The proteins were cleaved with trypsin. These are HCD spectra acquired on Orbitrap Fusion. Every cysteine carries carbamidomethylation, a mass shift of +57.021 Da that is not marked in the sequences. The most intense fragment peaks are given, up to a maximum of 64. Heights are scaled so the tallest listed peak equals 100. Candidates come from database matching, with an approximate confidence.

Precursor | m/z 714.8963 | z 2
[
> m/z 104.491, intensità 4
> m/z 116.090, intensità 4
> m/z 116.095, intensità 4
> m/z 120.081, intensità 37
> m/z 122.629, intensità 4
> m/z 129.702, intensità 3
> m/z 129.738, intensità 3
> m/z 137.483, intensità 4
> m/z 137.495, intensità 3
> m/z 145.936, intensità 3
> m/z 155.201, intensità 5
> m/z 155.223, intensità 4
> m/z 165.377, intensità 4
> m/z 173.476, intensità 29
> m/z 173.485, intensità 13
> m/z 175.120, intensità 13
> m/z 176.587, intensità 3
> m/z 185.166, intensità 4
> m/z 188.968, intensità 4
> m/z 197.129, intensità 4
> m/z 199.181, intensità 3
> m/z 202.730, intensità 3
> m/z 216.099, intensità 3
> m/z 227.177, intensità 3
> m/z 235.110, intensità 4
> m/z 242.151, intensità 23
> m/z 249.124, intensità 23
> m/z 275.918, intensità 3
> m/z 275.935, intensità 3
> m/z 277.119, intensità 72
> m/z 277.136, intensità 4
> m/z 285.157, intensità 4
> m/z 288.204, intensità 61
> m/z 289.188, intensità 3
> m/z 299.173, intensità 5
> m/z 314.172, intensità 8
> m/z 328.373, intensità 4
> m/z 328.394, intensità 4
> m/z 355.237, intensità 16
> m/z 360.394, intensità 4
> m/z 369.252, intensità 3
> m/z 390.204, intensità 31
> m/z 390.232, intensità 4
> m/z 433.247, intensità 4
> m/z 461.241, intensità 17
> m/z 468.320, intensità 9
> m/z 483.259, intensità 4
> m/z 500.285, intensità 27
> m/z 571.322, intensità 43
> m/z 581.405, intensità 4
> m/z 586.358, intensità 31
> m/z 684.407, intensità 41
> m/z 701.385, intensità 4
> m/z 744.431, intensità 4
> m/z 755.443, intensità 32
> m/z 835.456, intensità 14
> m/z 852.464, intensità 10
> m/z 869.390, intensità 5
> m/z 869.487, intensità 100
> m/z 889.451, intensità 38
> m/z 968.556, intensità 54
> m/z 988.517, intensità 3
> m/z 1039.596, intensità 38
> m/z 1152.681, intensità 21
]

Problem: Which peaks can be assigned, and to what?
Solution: 869.487 (y8); 277.119 (b2); 288.204 (y2); 968.556 (y9); 571.322 (y5); 684.407 (y6); 1039.596 (y10); 120.081 (F immonium); 755.443 (y7); 390.204 (b3); 500.285 (y4); 249.124 (a2); 1152.681 (y11); 461.241 (b4); 175.120 (y1); 852.464 (y8-NH3); 314.172 (internal ELA); 299.173 (internal NAL); 433.247 (a4); 483.259 (y4-NH3); 285.157 (internal AVN)

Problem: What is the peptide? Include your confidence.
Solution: FELAVNALAPDLR [99%]

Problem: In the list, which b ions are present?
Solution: b2, b3 and b4.

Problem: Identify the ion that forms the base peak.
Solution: m/z 869.487 = y8; the last 8 residues (NALAPDLR), charge 1+.